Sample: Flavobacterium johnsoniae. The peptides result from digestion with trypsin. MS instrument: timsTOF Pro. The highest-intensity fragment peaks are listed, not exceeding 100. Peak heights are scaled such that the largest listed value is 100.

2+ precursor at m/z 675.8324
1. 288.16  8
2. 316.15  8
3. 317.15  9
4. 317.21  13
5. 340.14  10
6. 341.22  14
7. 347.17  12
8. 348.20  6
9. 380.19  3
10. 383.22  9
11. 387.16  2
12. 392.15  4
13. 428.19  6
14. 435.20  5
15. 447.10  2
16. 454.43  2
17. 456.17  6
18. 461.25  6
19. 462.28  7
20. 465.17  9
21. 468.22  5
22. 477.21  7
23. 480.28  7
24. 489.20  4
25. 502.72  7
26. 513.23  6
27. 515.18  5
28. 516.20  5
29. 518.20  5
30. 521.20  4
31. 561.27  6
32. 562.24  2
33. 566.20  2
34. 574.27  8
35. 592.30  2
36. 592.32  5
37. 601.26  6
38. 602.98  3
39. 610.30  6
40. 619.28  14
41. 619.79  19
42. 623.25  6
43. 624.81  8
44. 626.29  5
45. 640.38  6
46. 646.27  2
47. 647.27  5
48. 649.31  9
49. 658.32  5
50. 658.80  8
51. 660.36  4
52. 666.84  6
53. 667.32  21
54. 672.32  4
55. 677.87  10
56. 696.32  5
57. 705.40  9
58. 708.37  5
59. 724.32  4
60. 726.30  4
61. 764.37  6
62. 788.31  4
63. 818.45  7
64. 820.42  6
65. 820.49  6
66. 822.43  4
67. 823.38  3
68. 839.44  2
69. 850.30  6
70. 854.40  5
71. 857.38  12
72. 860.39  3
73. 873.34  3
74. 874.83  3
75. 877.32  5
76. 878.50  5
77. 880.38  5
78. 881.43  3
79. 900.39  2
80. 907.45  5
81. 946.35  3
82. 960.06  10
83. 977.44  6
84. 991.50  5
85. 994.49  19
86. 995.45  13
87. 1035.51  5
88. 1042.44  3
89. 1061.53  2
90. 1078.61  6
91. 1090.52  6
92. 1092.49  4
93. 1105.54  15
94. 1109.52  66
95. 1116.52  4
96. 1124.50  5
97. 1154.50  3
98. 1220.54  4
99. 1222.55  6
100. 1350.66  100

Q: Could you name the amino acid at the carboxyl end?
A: It is lysine (K).

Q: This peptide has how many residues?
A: Residues: 12.

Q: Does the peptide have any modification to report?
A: No, there is none to report.

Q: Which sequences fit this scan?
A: IQDSSDLMNSIK
How sure: confident, 99%

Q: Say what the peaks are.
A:
m/z 1350.66: prec
m/z 1109.52: y(10)
m/z 667.32: prec-NH3 2+
m/z 994.49: y(9)
m/z 619.28: y(11) 2+
m/z 705.40: y(6)
m/z 316.15: internal SDL
m/z 666.84: prec-H2O 2+
m/z 820.42: y(7)
m/z 513.23: b(5)-H2O
m/z 907.45: y(8)
m/z 592.32: y(5)
m/z 1092.49: y(10)-NH3
m/z 1220.54: y(11)-NH3
m/z 646.27: b(6)

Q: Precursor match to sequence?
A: +0.4 ppm, based on a calculated m/z of 675.8321.

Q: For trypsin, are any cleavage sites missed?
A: No site was missed.

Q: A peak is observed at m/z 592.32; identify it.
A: m/z 592.32, ion y(5), the last 5 residues (MNSIK), charge 1+.